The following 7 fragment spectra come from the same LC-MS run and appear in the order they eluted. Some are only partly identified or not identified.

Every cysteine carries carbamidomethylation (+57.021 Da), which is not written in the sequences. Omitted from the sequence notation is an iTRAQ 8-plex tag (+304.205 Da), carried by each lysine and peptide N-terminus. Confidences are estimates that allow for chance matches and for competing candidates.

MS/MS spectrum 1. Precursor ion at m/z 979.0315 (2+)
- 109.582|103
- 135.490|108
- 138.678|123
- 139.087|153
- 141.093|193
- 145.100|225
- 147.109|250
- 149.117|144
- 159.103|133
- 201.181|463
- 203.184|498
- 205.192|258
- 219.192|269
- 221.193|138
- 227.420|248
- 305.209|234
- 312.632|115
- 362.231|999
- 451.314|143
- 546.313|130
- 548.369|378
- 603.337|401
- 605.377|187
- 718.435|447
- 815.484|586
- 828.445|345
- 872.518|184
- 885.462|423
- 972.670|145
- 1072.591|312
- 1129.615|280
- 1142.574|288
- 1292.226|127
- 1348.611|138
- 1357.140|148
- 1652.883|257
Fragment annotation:
451.314,y1 +K
548.369,y2 +P
605.377,y3 +G
718.435,y4 +P[Oxidation]
815.484,y5 +P
872.518,y6 +G
1072.591,y8 +P[Oxidation]S
1129.615,y9 +G
362.231,b1 +G
546.313,b3 +PS
603.337,b4 +G
828.445,b6 +PQ
885.462,b7 +G
1142.574,b10 +P[Oxidation]SG
305.209,tag ion
Peptide call: GPSGPQGP[Oxidation]SGPP[Oxidation]GPK (75%)

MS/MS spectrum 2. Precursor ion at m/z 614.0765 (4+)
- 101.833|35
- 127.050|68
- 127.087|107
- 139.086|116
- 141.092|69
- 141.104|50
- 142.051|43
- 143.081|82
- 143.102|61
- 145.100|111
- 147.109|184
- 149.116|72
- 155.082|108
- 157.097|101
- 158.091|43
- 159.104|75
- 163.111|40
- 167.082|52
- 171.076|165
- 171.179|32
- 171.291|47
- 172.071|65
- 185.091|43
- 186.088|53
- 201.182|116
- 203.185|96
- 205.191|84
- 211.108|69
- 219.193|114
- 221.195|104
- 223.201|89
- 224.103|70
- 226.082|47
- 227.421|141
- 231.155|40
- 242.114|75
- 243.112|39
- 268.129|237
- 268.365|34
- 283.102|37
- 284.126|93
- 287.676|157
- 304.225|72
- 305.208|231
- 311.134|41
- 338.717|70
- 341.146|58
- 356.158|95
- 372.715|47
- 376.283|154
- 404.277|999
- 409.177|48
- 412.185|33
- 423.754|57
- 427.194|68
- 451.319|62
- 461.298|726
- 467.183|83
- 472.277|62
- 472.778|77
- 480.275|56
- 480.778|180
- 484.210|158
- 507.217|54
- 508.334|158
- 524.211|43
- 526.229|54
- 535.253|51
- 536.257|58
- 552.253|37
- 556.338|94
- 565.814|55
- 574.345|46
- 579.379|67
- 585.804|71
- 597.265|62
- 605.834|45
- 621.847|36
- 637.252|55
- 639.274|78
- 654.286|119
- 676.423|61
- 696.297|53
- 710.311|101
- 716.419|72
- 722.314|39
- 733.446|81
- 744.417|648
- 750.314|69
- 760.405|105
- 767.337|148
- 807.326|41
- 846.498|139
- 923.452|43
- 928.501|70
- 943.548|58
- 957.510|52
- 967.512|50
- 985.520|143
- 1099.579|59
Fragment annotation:
451.319,y1 +K
508.334,y2 +G
579.379,y3 +A
676.423,y4 +P
338.717,y4^2
733.446,y5 +G
846.498,y6 +P[Oxidation]
423.754,y6^2
943.548,y7 +P
472.277,y7^2
404.277,b1 +V
461.298,b2 +G
574.345,b3 +P[Oxidation]
744.417,b5 +P[Oxidation]G
928.501,b7 +PS
985.520,b8 +G
1099.579,b9 +N
716.419,y5-NH3
556.338,b3-H2O
967.512,b8-H2O
376.283,a1
224.103,int(GPS-H2O)
242.114,int(GPS)
268.129,int(P[Oxidation]GP)
341.146,int(GP[Oxidation]P[Oxidation]G)
356.158,int(PSGN)
427.194,int(PSGNA)
484.210,int(PSGNAG)
535.253,int(P[Oxidation]GPP[Oxidation]GP)
Peptide call: VGP[Oxidation]P[Oxidation]GPSGNAGP[Oxidation]P[Oxidation]GPP[Oxidation]GPAGK (65%); VGP[Oxidation]P[Oxidation]GPSGNAGPP[Oxidation]GP[Oxidation]P[Oxidation]GPAGK (5%)
Same sequence; the site is what is uncertain.

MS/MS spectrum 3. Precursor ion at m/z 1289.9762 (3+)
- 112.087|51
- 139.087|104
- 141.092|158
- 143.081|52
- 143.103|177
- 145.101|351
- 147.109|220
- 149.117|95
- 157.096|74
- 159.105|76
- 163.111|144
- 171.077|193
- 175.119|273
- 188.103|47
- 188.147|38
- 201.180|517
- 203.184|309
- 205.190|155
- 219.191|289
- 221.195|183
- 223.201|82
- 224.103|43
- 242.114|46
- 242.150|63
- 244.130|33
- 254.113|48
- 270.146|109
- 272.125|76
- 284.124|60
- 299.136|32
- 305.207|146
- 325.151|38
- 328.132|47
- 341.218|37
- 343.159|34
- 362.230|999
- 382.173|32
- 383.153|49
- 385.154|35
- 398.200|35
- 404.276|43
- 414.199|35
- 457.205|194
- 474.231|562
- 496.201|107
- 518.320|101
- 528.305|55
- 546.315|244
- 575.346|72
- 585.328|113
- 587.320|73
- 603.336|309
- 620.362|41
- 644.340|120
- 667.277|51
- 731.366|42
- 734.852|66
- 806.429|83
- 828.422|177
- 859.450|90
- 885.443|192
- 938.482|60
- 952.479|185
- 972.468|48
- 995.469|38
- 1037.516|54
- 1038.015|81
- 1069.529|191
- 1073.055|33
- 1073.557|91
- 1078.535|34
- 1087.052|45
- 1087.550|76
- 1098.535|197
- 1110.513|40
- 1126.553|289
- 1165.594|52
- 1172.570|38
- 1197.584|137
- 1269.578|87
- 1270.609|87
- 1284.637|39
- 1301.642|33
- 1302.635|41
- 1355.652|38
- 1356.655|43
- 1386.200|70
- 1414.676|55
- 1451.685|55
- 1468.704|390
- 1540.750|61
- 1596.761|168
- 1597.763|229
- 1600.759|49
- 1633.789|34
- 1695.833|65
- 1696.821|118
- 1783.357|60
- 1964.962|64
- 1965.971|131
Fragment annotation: none
Peptide call: unassigned

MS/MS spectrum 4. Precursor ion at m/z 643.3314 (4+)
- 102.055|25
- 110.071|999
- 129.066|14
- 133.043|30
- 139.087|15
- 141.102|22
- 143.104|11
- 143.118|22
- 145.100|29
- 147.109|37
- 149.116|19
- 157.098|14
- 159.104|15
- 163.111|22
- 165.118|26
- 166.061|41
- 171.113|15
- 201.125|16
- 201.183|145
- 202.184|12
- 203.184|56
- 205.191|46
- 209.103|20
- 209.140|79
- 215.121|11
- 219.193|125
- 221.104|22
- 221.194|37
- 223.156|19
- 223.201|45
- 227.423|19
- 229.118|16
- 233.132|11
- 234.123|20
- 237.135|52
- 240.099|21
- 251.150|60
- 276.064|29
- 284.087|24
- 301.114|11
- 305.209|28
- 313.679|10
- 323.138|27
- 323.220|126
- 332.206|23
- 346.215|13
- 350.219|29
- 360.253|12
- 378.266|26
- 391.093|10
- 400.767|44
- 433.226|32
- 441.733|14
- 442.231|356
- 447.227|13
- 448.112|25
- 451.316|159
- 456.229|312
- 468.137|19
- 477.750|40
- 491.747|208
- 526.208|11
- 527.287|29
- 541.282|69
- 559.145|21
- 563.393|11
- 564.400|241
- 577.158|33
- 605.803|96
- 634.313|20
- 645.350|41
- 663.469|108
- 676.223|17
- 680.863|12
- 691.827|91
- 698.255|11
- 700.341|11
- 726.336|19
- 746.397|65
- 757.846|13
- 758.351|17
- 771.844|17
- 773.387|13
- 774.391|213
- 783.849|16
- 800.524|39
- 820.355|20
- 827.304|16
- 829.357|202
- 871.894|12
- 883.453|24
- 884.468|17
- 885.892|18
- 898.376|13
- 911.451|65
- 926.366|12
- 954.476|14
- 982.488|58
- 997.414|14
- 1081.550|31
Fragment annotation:
451.316,y1 +K
564.400,y2 +L
663.469,y3 +V
800.524,y4 +H
400.767,y4^2
305.209,y5^3 +I
680.863,y9^2
645.350,b3 +Q[Ammonia-loss]QT
774.391,b4 +E
911.451,b5 +H
456.229,b5^2
982.488,b6 +A
491.747,b6^2
1081.550,b7 +V
541.282,b7^2
605.803,b8^2 +E
634.313,b9^2 +G
691.827,b10^2 +D
771.844,b11^2 +C
829.357,b12^2 +D
885.892,b13^2 +I
954.476,y14-H2O^2
447.227,b5-H2O^2
820.355,b12-H2O^2
746.397,a4
883.453,a5
143.118,int(AV-CO)
171.113,int(AV)
201.125,int(VE-CO)
209.103,int(HA)
209.140,int(HV-CO)
223.156,int(IH-CO)
229.118,int(VE)
237.135,int(HV)
251.150,int(IH)
276.064,int(DC)
350.219,int(IHV)
391.093,int(DCD)
448.112,int(GDCD)
526.208,int(CDIH)
102.055,imm(E)
110.071,imm(H)
133.043,imm(C(cam))
Peptide call: Q[Ammonia-loss]QTEHAVEGDCDIHVLK (35%); QQ[Ammonia-loss]TEHAVEGDCDIHVLK (35%)
Same sequence; the site is what is uncertain.

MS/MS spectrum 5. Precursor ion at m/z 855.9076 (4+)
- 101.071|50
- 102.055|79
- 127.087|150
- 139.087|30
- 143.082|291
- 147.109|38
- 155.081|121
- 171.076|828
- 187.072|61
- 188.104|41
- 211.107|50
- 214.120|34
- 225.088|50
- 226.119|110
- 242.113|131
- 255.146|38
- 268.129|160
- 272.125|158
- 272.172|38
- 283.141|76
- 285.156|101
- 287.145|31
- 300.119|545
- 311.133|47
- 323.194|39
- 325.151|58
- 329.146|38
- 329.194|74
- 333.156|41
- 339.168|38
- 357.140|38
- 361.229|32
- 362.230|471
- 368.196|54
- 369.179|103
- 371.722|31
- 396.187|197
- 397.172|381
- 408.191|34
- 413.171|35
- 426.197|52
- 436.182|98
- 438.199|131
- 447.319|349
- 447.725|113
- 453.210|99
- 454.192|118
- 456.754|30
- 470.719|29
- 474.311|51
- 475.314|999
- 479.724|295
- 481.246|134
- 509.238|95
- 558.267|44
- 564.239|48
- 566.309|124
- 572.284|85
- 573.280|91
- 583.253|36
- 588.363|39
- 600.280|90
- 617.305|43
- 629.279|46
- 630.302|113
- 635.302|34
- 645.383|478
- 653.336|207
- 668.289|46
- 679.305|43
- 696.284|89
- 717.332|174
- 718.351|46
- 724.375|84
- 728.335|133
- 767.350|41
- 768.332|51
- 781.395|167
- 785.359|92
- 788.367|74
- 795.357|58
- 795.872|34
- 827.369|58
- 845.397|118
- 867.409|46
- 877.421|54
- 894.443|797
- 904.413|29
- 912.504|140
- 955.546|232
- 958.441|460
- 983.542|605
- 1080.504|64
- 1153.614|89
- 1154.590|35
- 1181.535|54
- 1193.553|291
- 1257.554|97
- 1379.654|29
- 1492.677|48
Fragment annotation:
272.172,y2 +PR
329.194,y3 +G
573.280,y5 +PM[Oxidation]
287.145,y5^2
630.302,y6 +G
717.332,y7 +S
788.367,y8 +A
845.397,y9 +G
958.441,y10 +P[Oxidation]
479.724,y10^2
1257.554,y13 +P[Oxidation]GE
629.279,y13^2
827.369,y17^2
362.230,b1 +G
475.314,b2 +L
588.363,b3 +P[Oxidation]
645.383,b4 +G
912.504,b7 +PP[Oxidation]G
983.542,b8 +A
1153.614,b10 +P[Oxidation]G
255.146,y2-NH3
653.336,y7-CH4SO
724.375,y8-CH4SO
781.395,y9-CH4SO
894.443,y10-CH4SO
447.725,y10-CH4SO^2
470.719,y10-H2O^2
1080.504,y12-CH4SO
564.239,y12-NH3^2
1193.553,y13-CH4SO
795.357,y17-CH4SO^2
447.319,a2
955.546,a8
242.113,int(P[Oxidation]GA)
268.129,int(P[Oxidation]GP)
283.141,int(GPQ)
300.119,int(P[Oxidation]GE)
325.151,int(GPP[Oxidation]G)
329.146,int(P[Oxidation]GAS)
333.156,int(QGF)
339.168,int(PP[Oxidation]GA)
357.140,int(GEP[Oxidation]G)
396.187,int(P[Oxidation]GPQ)
397.172,int(PP[Oxidation]GE)
438.199,int(P[Oxidation]GPP[Oxidation]G)
453.210,int(P[Oxidation]GPQG)
509.238,int(P[Oxidation]GPP[Oxidation]GA)
558.267,int(PQGFQ)
600.280,int(P[Oxidation]GPQGF)
101.071,imm(Q)
102.055,imm(E)
Peptide call: GLP[Oxidation]GPP[Oxidation]GAP[Oxidation]GPQGFQGPP[Oxidation]GEP[Oxidation]GEP[Oxidation]GASGPM[Oxidation]GPR (65%)

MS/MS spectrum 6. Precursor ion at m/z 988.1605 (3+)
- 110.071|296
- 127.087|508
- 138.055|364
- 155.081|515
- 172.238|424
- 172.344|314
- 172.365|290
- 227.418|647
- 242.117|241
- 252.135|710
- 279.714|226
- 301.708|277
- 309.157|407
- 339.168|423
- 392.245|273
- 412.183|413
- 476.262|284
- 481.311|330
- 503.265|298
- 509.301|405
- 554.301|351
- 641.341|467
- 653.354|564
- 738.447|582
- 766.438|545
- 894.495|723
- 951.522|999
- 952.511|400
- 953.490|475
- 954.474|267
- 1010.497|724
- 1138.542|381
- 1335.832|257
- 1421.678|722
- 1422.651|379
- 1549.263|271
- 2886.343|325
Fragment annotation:
554.301,y6
641.341,y7 +S
953.490,y11
1010.497,y12 +G
1138.542,y13 +Q
1421.678,y16 +PGE
509.301,b2 +GF
653.354,b4 +SG
766.438,b5 +L
894.495,b6 +Q
951.522,b7 +G
481.311,a2
738.447,a5
127.087,int(GP-CO)
155.081,int(GP)
252.135,int(GPP)
309.157,int(GPPG)
339.168,int(PPGS)
412.183,int(PGEQ)
Peptide call: GFSGLQGPPGPPGSPGEQGPSGASGPAGPR isolated at M+1 (90%)
Formula: C121[13C]7H197N38[15N]O42 | Theoretical neutral mass: 2960.4684 Da

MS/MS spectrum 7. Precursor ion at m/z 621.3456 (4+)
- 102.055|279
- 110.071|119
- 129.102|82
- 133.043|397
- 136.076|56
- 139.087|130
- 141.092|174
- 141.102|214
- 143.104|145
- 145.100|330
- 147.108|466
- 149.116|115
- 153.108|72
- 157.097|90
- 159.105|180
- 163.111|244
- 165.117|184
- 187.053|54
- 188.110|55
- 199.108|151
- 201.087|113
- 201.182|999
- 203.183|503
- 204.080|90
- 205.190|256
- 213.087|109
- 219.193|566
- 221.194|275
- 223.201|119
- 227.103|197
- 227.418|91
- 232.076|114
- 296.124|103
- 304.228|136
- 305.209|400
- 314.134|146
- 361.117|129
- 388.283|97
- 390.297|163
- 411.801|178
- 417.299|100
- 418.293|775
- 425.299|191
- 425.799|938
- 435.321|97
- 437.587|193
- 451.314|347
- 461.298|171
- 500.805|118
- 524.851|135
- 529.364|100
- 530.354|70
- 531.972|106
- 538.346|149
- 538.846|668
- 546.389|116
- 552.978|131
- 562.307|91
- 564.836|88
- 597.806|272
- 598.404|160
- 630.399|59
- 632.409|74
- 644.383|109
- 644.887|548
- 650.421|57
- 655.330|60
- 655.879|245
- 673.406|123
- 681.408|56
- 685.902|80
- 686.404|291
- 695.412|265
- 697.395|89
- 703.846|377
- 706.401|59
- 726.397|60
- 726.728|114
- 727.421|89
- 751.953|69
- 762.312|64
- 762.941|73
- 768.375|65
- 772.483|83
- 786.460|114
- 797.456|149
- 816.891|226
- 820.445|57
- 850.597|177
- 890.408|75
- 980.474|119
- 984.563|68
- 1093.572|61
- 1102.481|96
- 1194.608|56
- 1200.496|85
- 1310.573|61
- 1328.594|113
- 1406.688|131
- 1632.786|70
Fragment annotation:
451.314,y1 +K
820.445,y4 +AE[Cation:Na]F
980.474,y5 +C
1093.572,y6 +L
1194.608,y7 +T
597.806,y7^2
655.330,y8^2 +D
1406.688,y9 +P
703.846,y9^2
768.375,y10^2 +E
1632.786,y11 +P
816.891,y11^2
418.293,b1 +L
850.597,b2 +K
425.799,b2^2
538.846,b4^2 +PE
644.887,b6^2 +PD
695.412,b7^2 +T
751.953,b8^2 +L
686.404,b7-H2O^2
390.297,a1
296.124,int(PDT-H2O)
314.134,int(PDT)
102.055,imm(E)
133.043,imm(C(cam))
305.209,tag ion
Peptide call: LKPEPDTLCAEFK, carrying a sodium ion in place of a proton (+21.982 Da) at an undetermined site (90%)

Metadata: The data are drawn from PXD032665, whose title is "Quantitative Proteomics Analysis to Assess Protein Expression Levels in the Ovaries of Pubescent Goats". The biological source of the sample is Capra hircus. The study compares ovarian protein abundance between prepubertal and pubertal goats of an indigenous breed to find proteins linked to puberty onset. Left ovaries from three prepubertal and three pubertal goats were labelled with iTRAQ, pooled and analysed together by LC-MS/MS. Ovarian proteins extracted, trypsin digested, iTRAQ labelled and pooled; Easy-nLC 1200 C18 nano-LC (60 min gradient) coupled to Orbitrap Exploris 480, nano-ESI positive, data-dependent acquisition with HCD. Recorded for this sample: strain: Anhui white goat; material: ovary; itraq mix: prepubertal and pubertal ovaries. The peptides result from digestion with trypsin.